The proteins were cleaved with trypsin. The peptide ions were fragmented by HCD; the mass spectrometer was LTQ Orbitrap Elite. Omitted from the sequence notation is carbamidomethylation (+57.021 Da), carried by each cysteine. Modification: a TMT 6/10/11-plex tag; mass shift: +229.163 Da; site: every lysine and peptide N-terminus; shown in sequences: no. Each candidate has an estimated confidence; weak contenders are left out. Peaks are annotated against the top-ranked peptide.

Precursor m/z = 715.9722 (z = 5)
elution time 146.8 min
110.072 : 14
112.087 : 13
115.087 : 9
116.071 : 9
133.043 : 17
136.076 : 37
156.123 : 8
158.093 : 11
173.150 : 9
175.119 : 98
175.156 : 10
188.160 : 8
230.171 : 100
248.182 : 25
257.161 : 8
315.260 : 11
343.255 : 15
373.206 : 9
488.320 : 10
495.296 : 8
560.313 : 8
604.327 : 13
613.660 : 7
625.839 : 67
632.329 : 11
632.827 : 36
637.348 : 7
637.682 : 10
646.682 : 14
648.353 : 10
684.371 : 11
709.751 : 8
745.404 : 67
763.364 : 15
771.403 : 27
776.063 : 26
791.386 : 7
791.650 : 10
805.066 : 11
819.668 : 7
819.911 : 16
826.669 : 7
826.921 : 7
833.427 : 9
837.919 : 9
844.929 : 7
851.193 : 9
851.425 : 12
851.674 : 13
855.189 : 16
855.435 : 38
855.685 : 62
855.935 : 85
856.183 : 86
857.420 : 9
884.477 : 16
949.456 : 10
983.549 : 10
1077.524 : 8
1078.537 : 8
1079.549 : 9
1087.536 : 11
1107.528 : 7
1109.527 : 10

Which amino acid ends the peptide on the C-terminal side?
Arginine (R)

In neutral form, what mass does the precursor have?
First m/z − 1.00728, then × 5: 3574.825 Da.

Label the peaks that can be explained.
mz,ion
175.12,y1 +R
488.32,y4 +TLV
648.35,y5 +C
745.40,y6 +P
373.21,y6 2+
625.84,y10 2+
763.36,y12 2+ +CD
819.91,y13 2+ +I
949.46,y15 2+ +CV
771.40,y17 3+ +GK
1078.54,y22 3+
343.26,b1 +L
632.33,b3 +CE
495.30,b4 2+ +K
632.83,b6 2+ +CD
560.31,b8 3+ +GK
613.66,b9 3+ +C
646.68,b10 3+ +V
684.37,b11 3+ +I
776.06,b13 3+ +CD
805.07,b14 3+ +S
158.09,y1-NH3
257.16,y2-NH3
884.48,y7-NH3
983.55,y8-NH3
315.26,a1
112.09,imm R-NH3
133.04,imm C(cam)
136.08,imm Y
230.17,whole tag

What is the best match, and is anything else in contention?
LCEKCDGKCVICDSYVRPCTLVR (99%)

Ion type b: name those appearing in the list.
b1, b3, b4, b6, b8, b9, b10, b11, b13 and b14.

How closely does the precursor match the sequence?
Compared with the calculated m/z (715.9705), the error amounts to +2.4 ppm.

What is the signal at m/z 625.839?
m/z 625.839 represents y10 2+, namely the last 10 residues (SYVRPCTLVR), charge 2+.

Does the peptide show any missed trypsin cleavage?
Missed cleavages: 2; C-terminal to K4 and K8.